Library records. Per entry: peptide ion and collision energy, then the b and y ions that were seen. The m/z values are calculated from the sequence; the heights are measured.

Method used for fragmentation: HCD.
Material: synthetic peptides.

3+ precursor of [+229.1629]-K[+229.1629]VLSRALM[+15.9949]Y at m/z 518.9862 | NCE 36
182.081	24	y1
294.218	19	b1^2
329.117	5	y2
343.752	14	b2^2
400.294	100	b3^2
443.810	12	b4^2
521.860	12	b5^2
557.379	7	b6^2
613.921	14	b7^2
687.439	2	b8^2
756.371	3	y6
869.455	5	y7
968.523	5	y8

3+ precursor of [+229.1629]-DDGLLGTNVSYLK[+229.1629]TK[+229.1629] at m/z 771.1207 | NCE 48
345.197	50	b1
376.276	38	y1
417.794	3	y3^2
460.224	100	b2
474.336	2	y4^2
477.323	35	y2
517.246	86	b3
599.384	1	y6^2
630.330	91	b4
743.414	28	b5
800.435	22	b6
834.581	6	y3
901.483	5	b7
947.665	3	y4
1015.526	13	b8
1110.729	1	y5
1114.594	2	b9
1197.761	2	y6

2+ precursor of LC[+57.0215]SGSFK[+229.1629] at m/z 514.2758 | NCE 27
274.122	51	b2
361.154	8	b3
376.276	22	y1
377.718	1	y5^2
418.175	2	b4
457.734	27	y6^2
523.344	23	y2
610.376	13	y3
667.398	27	y4
754.430	100	y5
914.460	2	y6

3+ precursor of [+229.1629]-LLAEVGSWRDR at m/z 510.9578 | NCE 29
175.119	61	y1
290.146	6	y2
316.667	2	y4^2
343.254	9	b1
360.183	3	y5^2
388.694	6	y6^2
438.228	100	y7^2
456.338	10	b2
502.749	2	y8^2
527.375	20	b3
538.268	4	y9^2
594.810	8	y10^2
621.364	3	b9^2
656.418	50	b4
678.877	34	b10^2
719.358	1	y5
755.486	3	b5
776.380	2	y6
812.508	2	b6

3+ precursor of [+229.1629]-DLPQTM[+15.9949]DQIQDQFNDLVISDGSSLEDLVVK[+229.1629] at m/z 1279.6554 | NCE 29
345.197	20	b1
376.276	100	y1
458.281	60	b2
475.344	100	y2
574.413	40	y3
683.393	40	b4
687.497	33	y4
784.440	20	b5
802.524	27	y5
931.566	27	y6
1044.650	20	y7
1046.503	7	b7
1131.682	20	y8
1174.561	33	b8
1218.714	13	y9
1275.736	27	y10
1287.645	60	b9
1390.763	20	y11
1415.704	33	b10
1477.795	67	y12
1530.731	13	b11
1590.879	47	y13
1658.789	13	b12
1689.947	7	y14

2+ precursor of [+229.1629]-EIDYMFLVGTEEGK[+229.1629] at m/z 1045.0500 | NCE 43
359.213	63	b1
376.276	12	y1
433.297	26	y2
472.297	17	b2
562.340	11	y3
587.324	100	b3
691.382	5	y4
750.387	32	b4
792.430	4	y5
849.452	11	y6
881.428	26	b5
948.520	5	y7
1028.496	13	b6
1061.604	2	y8
1141.580	4	b7
1208.672	1	y9

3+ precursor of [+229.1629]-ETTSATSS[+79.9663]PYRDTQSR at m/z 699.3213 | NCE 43
175.119	96	y1
262.151	16	y2
359.213	52	b1
381.696	8	y6^2
390.210	10	y3
460.260	29	b2
463.228	4	y7^2
491.257	100	y4
511.754	51	y8^2
561.308	31	b3
606.284	33	y5
648.340	70	b4
719.377	57	b5
820.425	26	b6

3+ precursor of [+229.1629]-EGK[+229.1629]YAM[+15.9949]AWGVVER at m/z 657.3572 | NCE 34
175.119	100	y1
304.162	5	y2
359.213	22	b1
387.250	16	b3^2
403.230	7	y3
416.234	5	b2
468.781	21	b4^2
502.298	5	y4
504.300	52	b5^2
559.320	22	y5
577.818	17	b6^2
613.336	23	b7^2
706.376	13	b8^2
734.887	33	b9^2
745.399	15	y6
784.421	27	b10^2
806.429	11	y12^2
816.436	20	y7
833.955	12	b11^2
898.476	16	b12^2

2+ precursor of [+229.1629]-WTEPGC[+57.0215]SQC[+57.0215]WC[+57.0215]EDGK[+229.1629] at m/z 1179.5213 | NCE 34
376.276	15	y1
416.250	35	b1
433.297	100	y2
517.297	28	b2
548.324	16	y3
646.340	76	b3
677.367	10	y4
743.393	3	b4
800.414	6	b5
837.397	18	y5
856.855	15	y12^2
960.445	6	b6
1023.477	12	y6
1047.477	3	b7
1175.535	4	b8
1183.507	10	y7
1335.566	2	b9
1398.598	5	y9
1712.703	10	y12

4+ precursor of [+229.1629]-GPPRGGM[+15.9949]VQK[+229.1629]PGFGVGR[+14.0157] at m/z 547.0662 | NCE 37
189.135	39	y1
246.156	6	y2
287.192	27	b1
319.203	24	b4^2
352.198	15	y7^2
384.244	10	b2
402.246	16	y4
494.959	33	b10^3
499.276	7	b8^2
527.310	11	b11^3
530.827	100	y8^2
546.317	3	b12^3
549.314	14	y5
563.305	10	b9^2
594.856	46	y9^2
606.336	12	y6
614.347	26	b14^3
633.691	10	y16^3
644.390	41	y10^2
647.370	14	b15^3
666.377	28	b16^3
703.389	100	y7
774.930	15	y13^2